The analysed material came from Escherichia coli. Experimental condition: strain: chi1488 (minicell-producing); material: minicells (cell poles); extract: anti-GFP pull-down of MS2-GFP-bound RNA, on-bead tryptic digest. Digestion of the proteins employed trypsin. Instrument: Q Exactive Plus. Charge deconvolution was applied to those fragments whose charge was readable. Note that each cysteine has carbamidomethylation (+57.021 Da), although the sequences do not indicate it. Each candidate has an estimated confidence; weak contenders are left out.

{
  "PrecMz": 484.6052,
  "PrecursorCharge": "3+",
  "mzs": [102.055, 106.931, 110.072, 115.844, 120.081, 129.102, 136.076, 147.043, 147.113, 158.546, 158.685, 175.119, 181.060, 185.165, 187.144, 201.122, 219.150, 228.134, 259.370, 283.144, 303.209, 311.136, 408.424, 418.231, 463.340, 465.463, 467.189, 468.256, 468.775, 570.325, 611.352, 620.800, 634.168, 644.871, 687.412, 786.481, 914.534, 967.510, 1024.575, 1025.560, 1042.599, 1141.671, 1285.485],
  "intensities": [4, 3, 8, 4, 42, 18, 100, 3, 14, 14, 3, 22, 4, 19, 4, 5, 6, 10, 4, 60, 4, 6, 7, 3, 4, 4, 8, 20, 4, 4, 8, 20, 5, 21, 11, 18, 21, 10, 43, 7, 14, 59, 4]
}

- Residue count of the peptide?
  Residue count: 12.

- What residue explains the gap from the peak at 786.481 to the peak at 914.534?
  Spacing 128.053 -> glutamine (Q), residue mass 128.059.

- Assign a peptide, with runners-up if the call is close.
  YFVQQVIRPSSK (99%)

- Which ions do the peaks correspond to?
  136.076: immonium Y | 283.144: a2 | 1141.671: y10 | 1024.575: y9-H2O | 120.081: immonium F | 644.871: y11²⁺ | 914.534: y8 | 129.102: y1-H2O | 786.481: y7 | 1042.599: y9 | 147.113: y1 | 687.412: y6 | 228.134: internal VQ | 1025.560: y9-NH3 | 311.136: b2 | 418.231: y4

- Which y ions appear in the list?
  y1, y4, y6, y7, y8, y9, y10 and y11.